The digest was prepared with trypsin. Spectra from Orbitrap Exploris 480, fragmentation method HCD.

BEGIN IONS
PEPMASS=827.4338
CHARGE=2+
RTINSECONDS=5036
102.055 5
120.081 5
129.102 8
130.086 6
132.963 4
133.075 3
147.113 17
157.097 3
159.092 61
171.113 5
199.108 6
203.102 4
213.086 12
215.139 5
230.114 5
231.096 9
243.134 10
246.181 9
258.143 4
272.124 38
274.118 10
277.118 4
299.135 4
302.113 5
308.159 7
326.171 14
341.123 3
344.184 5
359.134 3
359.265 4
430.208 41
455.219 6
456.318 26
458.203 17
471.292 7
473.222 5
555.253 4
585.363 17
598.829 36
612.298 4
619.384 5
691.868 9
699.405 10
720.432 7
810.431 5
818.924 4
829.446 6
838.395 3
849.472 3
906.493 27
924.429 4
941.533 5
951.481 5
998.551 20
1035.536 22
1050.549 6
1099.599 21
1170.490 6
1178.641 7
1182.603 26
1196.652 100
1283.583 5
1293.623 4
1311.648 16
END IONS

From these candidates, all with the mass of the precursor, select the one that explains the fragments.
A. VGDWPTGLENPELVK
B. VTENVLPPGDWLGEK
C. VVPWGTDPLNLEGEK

Candidate A.

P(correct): 90%
Peaks accounted for:
1196.65  y11
159.09  W immonium
430.21  a4
272.12  b3
598.83  y11++
1099.60  y10
998.55  y9
458.20  b4
585.36  y5
147.11  y1
699.41  y6
274.12  int(DW-CO)
243.13  int(LE)
246.18  y2
691.87  y12++
129.10  a2
1178.64  y11-H2O
130.09  y1-NH3
199.11  int(PT)
171.11  int(GL)
941.53  y8
302.11  int(DW)
102.06  E immonium
215.14  int(LE-CO)
810.43  y7-H2O
612.30  int(PTGLEN)
555.25  b5
359.27  y3
157.10  b2
359.13  int(GDW)
Looks chimeric with: ETIEFEGETYPLVK (2+, m/z 827.92): b2 231.10, b3 344.18, y4 456.32, b4 473.22, y5 619.38, y6 720.43, y7 849.47, y8 906.49, y9 1035.54, y10 1182.60, y11 1311.65